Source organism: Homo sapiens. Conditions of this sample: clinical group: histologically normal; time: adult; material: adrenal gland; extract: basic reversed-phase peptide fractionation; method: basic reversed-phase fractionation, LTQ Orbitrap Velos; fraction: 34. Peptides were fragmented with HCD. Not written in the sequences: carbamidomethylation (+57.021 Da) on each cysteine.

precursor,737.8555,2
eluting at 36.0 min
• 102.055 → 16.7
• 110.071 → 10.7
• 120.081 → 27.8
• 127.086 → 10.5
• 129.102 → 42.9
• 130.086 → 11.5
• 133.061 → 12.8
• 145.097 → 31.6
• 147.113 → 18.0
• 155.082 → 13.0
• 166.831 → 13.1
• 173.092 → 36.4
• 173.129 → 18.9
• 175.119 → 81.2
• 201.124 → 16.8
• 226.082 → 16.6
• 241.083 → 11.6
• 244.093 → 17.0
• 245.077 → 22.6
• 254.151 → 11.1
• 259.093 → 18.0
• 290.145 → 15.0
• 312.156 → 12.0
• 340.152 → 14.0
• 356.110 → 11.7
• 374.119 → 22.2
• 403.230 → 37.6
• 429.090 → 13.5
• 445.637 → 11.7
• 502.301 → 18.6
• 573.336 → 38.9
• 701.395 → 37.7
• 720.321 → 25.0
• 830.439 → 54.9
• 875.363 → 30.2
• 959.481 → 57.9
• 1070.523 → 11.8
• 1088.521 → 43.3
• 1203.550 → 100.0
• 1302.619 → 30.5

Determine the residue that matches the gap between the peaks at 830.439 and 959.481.
The spacing of 129.042 matches glutamate (E), whose residue mass is 129.043.

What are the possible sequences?
1. ATVDEEEQAVLDR | confident

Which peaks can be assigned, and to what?
immonium E = 102.055, a2 = 145.097, b2-H2O = 155.082, b2 = 173.092, internal TV-CO = 173.129, y1 = 175.119, internal TV = 201.124, internal EE-H2O = 241.083, internal DE = 245.077, b3-H2O = 254.151, internal EE = 259.093, y2 = 290.145, internal DEE-H2O = 356.110, internal DEE = 374.119, y3 = 403.230, y4 = 502.301, y5 = 573.336, y6 = 701.395, y7 = 830.439, y8 = 959.481, y9 = 1088.521, y10 = 1203.550, y11 = 1302.619

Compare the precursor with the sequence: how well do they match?
A theoretical m/z of 737.8546 puts the error at +1.2 ppm.

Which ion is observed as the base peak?
The identity of the m/z 1203.550 peak is y10: the last 10 residues (DEEEQAVLDR), charge 1+.

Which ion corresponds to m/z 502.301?
m/z 502.301 = y4; the last 4 residues (VLDR), charge 1+.